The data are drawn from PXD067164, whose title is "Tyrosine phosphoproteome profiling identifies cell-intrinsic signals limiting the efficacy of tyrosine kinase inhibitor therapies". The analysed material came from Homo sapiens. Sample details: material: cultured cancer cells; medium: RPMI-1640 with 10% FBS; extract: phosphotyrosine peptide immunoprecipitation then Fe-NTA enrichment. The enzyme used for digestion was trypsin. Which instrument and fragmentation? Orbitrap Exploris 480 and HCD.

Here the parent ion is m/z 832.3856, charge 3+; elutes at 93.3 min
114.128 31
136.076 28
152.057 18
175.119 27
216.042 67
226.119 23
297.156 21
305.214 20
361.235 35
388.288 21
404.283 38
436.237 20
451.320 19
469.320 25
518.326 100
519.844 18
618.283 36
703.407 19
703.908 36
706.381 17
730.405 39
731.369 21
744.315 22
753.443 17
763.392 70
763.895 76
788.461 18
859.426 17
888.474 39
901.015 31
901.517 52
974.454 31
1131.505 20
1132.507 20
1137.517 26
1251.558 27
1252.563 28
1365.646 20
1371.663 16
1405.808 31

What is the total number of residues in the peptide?
18 residues in total.

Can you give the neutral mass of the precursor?
With 1.00728 as the proton mass, (m/z − 1.00728) × 3 = 2494.135 Da.

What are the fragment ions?
175.119 -> y1 +R, 618.283 -> y5, 731.369 -> y6 +L, 859.426 -> y7 +Q, 974.454 -> y8 +D, 1137.517 -> y9 +Y, 1251.558 -> y10 +N, 404.283 -> b1 +(+304.21)-V, 518.326 -> b2 +N, 730.405 -> b4 +PD, 888.474 -> b6 +TG, 1131.505 -> b7 +Y(+79.97), 136.076 -> immonium Y, 216.042 -> immonium Y(ph), 305.214 -> tag ion, 1132.507 -> b7+i, 1252.563 -> y10+i

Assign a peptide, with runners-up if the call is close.
1. (+304.21)-VNPDTGY(+79.97)INYDQLEENAR [99%]